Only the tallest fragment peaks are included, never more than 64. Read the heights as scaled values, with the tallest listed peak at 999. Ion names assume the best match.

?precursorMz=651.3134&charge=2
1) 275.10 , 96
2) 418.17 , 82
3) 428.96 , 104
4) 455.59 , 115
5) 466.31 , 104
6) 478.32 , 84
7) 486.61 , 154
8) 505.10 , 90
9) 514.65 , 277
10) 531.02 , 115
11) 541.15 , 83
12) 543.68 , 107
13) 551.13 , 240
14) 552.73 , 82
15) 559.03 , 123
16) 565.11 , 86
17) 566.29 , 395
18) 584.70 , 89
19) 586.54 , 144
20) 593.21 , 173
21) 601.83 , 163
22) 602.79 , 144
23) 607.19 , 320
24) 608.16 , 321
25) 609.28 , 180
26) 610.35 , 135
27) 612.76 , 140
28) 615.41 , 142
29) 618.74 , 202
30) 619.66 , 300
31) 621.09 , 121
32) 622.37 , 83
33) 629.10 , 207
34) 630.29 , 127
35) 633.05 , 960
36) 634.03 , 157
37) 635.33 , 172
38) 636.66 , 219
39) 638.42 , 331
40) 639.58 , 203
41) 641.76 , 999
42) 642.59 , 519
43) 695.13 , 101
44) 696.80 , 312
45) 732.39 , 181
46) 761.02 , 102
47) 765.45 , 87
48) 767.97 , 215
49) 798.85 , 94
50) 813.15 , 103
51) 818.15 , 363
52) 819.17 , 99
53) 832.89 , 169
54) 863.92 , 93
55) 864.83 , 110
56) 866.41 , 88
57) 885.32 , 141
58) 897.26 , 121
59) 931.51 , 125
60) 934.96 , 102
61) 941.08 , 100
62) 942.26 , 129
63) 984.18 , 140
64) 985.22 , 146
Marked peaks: y_5 = 551.13; y_10 2+ = 566.29; y_11 2+ = 601.83; y_6 = 608.16; y_8 = 885.32
Putative peptide: VAM[Oxidation]VNYGPSYGK [firm]
Modifications: oxidation on M3 | Chemical formula: C58H88N14O18S | Precursor mass error: +0.1 ppm | Cleavages seen: 5 of 11 | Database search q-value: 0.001 | Precursor neutral mass: 1300.612 Da | Order taken from the database: M3-V4, N5-Y6, P8-K12

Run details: The sample originates from Ceratopteris richardii. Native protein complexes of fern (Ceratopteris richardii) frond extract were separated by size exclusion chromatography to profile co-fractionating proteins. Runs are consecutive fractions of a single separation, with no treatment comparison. The sample: run type: fraction series; material: frond extract; extract: native extract, size exclusion chromatography. Peptides were produced with trypsin as the protease. Run on Orbitrap Fusion. Fragment tolerance: 0.5 m/z.